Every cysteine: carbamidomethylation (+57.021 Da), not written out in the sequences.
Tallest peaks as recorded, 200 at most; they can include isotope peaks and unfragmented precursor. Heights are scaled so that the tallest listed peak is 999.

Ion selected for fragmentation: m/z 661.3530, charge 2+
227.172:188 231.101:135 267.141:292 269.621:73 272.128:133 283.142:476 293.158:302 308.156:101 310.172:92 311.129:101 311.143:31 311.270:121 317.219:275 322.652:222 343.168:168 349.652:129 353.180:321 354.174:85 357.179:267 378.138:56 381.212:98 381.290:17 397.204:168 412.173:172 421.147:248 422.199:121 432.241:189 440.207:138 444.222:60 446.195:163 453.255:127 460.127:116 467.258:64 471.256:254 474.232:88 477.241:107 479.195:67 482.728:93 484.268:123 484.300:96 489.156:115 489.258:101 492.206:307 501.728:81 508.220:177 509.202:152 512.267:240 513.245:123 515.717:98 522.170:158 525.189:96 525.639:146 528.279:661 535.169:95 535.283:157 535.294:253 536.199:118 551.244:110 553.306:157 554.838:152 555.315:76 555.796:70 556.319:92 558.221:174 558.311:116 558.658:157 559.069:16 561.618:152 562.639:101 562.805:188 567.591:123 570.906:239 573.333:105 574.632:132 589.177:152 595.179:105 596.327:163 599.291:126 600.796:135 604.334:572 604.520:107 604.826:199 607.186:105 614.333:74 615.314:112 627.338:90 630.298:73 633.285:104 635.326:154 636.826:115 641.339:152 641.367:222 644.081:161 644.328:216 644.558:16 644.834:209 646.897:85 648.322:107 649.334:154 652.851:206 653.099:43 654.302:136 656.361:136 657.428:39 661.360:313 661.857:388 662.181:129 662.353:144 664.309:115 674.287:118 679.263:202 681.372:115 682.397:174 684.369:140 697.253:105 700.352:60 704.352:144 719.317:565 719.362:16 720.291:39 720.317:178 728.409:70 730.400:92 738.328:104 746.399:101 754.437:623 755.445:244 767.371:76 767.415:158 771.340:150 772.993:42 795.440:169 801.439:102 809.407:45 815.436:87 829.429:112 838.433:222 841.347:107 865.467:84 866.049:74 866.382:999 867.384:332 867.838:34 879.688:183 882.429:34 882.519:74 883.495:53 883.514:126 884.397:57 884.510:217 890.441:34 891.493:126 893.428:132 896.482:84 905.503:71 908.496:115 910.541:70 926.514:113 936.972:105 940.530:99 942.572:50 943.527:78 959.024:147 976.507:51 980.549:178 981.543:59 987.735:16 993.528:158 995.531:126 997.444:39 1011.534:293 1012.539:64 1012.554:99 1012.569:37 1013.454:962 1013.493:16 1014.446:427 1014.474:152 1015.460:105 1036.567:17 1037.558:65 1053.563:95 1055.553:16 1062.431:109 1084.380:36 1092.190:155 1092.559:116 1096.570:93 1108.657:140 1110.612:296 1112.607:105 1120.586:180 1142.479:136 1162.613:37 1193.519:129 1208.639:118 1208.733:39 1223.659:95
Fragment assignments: 293.158 [b_3-H2O] | 310.172 [y_2] | 381.212 [y_3] | 422.199 [b_4-H2O] | 440.207 [b_4] | 528.279 [y_4] | 551.244 [b_5-NH3] | 604.334 [y_10^2] | 641.367 [y_5] | 652.851 [precursor-NH3^2] | 754.437 [y_6] | 755.445 [y_6 isotope] | 865.467 [y_7-NH3] | 993.528 [y_8-H2O] | 995.531 [b_9-NH3] | 1011.534 [y_8] | 1012.539 [y_8 isotope] | 1012.554 [b_9] | 1110.612 [y_9]
Proposed sequence: NPVEQLLFAYK
Certainty: 99%
Modified residues: none
Calculated mass: 1320.7078 Da
Bond coverage: 9 of 10
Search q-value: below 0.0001
Order not shown by the fragments: Y10-K11

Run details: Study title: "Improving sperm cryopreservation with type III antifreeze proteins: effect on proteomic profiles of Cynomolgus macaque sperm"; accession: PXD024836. Peptides were produced with trypsin as the protease. Acquisition instrument: timsTOF Pro.